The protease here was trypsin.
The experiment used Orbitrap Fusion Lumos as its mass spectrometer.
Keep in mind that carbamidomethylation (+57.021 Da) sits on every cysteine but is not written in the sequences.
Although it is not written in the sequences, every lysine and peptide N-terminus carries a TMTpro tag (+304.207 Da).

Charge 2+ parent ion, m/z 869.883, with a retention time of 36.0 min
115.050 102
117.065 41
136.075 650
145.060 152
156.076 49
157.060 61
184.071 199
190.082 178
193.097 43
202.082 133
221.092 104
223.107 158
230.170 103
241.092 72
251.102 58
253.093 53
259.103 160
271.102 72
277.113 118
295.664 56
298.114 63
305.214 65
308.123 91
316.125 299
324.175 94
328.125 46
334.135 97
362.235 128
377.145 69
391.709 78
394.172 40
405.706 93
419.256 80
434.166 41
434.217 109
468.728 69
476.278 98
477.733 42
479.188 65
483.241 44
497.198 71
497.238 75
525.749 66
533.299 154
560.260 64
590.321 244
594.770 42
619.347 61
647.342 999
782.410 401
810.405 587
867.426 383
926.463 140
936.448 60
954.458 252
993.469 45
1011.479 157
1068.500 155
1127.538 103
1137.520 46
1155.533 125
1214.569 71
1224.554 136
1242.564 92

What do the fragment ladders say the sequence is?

The precursor is at m/z 869.883, its charge is 2+, and its neutral mass is 1737.751 Da.

The y series is read from the C-terminus and starts from water plus a proton (19.018):
y(n) 190.082: +171.064 = possibly G + N
y(n) 277.113: +87.031 = S
y(n) 334.135: +57.022 = G
y(n) 497.198: +163.063 = Y
The gap from the last y ion to the whole peptide (MH+) is 1241.56, which corresponds to a stretch of undetermined residues

Reading from the N-terminal end, the b series starts at a proton (1.007):
b1 362.235: +361.228 = G with the terminal +304.21
b2 419.256: +57.021 = G
b3 476.278: +57.022 = G
b4 533.299: +57.021 = G
b5 590.321: +57.022 = G
b6 647.342: +57.021 = G
b7 810.405: +163.063 = Y
b8 867.426: +57.021 = G
b9 954.458: +87.032 = S
b10 1011.479: +57.021 = G
b11 1068.500: +57.021 = G
b12 1155.533: +87.033 = S
b13 1242.564: +87.031 = S

That gives GGGGGGYGSGGSSYGS[171.064 Da]; these steps do not settle the rest.

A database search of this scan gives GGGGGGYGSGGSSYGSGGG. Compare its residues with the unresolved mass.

171.064: GGG, 171.064 by calculation
Its calculated mass is 1737.752 Da, and the precursor gives 1737.751.

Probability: 99%
Assigned peaks: y3 (190.082), y4 (277.113), y5 (334.135), y6 (497.198), b1 (362.235), b2 (419.256), b3 (476.278), b4 (533.299), b5 (590.321), b6 (647.342), b7 (810.405), b8 (867.426), b9 (954.458), b10 (1011.479), b11 (1068.500), b12 (1155.533), b13 (1242.564), y2-H2O (115.050), y4-H2O (259.103), y5-H2O (316.125), y6-H2O (479.188), b9-H2O (936.448), b10-H2O (993.469), b12-H2O (1137.520), b13-H2O (1224.554), a6 (619.347), a7 (782.410), a9 (926.463), a12 (1127.538), a13 (1214.569), internal GS-CO (117.065), internal GS (145.060), internal GSG-H2O (184.071), internal GY-CO (193.097), internal GSG (202.082), internal GY (221.092), internal SY-CO (223.107), internal SY (251.102), internal YGS (308.123), immonium Y (136.075), intact tag (305.214)